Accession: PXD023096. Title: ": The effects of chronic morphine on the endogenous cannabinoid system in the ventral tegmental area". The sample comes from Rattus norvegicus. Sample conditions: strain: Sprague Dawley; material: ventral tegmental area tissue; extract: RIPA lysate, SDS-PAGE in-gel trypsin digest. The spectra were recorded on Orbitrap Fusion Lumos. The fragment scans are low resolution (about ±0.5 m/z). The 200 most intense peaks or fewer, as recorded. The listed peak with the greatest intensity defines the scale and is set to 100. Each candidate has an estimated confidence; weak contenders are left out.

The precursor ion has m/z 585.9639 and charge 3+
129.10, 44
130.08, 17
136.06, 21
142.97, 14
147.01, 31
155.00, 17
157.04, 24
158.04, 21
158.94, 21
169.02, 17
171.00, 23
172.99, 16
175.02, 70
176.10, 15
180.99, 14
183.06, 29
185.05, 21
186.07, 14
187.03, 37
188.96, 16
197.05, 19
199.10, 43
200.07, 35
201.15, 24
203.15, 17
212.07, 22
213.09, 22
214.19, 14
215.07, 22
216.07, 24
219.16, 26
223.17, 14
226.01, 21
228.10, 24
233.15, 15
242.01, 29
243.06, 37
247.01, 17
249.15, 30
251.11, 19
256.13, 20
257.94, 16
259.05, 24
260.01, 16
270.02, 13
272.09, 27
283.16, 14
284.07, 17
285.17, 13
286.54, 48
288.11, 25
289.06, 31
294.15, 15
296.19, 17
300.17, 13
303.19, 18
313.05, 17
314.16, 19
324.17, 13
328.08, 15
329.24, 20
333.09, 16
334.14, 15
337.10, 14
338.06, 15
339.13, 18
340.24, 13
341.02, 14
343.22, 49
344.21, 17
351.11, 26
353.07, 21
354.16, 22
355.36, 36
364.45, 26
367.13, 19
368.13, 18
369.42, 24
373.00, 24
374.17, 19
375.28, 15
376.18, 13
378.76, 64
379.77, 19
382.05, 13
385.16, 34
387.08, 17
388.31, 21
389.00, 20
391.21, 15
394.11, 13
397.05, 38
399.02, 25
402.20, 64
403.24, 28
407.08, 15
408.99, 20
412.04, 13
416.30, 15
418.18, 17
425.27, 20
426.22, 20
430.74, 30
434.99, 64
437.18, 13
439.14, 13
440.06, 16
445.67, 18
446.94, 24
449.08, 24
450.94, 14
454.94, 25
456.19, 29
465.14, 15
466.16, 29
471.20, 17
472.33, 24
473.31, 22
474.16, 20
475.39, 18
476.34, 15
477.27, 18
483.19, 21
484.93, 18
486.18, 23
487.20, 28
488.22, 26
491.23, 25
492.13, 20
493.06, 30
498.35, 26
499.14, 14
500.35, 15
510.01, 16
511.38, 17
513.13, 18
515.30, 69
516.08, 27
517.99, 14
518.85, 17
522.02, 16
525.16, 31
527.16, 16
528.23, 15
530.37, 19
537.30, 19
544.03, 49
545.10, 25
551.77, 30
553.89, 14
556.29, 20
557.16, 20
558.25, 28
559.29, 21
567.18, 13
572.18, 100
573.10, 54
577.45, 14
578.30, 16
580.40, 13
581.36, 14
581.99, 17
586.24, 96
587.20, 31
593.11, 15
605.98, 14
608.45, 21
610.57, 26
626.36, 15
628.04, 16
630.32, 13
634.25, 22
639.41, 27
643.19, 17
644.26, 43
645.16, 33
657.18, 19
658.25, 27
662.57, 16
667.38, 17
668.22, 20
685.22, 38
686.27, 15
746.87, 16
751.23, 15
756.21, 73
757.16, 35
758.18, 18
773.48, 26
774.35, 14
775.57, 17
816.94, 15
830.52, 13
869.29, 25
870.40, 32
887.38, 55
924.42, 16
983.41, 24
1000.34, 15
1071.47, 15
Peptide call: (-nh3)-QHADHLALNEEIINR
ID confidence: confident
Modifications: ammonia loss on the N-terminus; Theoretical neutral mass: 1754.8700 Da; Precursor error: -0.1 ppm; Share of listed intensity explained: 19%; Backbone bonds with an ion: 11 of 14; Source protein: Microtubule-actin cross-linking factor 1 (Macf1, D3ZHV2); Position in protein: 3534-3548; Taxon: Rattus norvegicus; Observed mass: 1754.870 Da
Annotated peaks: [(175.02, "y1"), (289.06, "y2"), (402.20, "y3"), (515.30, "y4"), (644.26, "y5"), (887.38, "y7"), (1071.47, "y9"), (249.15, "b2"), (572.18, "b5"), (286.54, "b5(2+)"), (685.22, "b6"), (343.22, "b6(2+)"), (756.21, "b7"), (378.76, "b7(2+)"), (983.41, "b9"), (434.99, "b4 or b8(2+)"), (686.27, "b6 iso1"), (757.16, "b7 iso1")]